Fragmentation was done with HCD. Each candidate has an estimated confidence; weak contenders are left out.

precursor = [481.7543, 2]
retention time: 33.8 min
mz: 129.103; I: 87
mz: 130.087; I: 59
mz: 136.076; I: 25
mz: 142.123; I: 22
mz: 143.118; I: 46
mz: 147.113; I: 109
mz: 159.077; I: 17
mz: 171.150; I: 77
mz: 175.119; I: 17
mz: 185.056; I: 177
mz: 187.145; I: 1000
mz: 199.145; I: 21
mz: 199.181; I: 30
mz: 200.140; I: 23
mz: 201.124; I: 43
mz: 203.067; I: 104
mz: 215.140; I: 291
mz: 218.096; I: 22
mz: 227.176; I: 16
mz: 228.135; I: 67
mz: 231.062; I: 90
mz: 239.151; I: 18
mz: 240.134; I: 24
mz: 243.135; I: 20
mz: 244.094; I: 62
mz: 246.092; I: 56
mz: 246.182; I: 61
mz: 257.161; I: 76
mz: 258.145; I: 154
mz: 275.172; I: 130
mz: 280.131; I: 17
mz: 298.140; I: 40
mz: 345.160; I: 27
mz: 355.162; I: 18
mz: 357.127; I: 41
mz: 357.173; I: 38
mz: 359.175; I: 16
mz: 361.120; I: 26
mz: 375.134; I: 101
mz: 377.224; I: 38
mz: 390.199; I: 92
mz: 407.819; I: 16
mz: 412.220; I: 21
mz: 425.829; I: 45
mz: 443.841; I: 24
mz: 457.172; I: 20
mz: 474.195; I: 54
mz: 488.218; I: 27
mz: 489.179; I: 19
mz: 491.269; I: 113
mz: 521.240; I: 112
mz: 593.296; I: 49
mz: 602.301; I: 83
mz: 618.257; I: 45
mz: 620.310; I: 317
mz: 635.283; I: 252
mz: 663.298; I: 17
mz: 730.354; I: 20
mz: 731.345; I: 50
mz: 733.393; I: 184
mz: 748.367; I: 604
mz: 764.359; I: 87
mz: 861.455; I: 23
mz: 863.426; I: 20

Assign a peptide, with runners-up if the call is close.
#1 TLLNMDQK - very strong, 99%

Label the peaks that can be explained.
{"y1-H2O": 129.103, "y1-NH3": 130.087, "y1": 147.113, "a2": 187.145, "internal-LL-CO": 199.181, "internal-LN-CO": 200.140, "b2": 215.140, "internal-NM-CO": 218.096, "internal-LL": 227.176, "internal-LN": 228.135, "internal-DQ": 244.094, "internal-NM": 246.092, "y2-H2O": 257.161, "y2-NH3": 258.145, "y2": 275.172, "internal-LNM": 359.175, "internal-NMD": 361.120, "internal-MDQ": 375.134, "y3": 390.199, "internal-NMDQ": 489.179, "y4": 521.240, "y5-NH3": 618.257, "y5": 635.283, "y6-H2O": 730.354, "y6-NH3": 731.345, "y6": 748.367, "y7": 861.455}

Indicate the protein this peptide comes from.
Caspase-5 (CASP5, P51878), residues 132 to 139.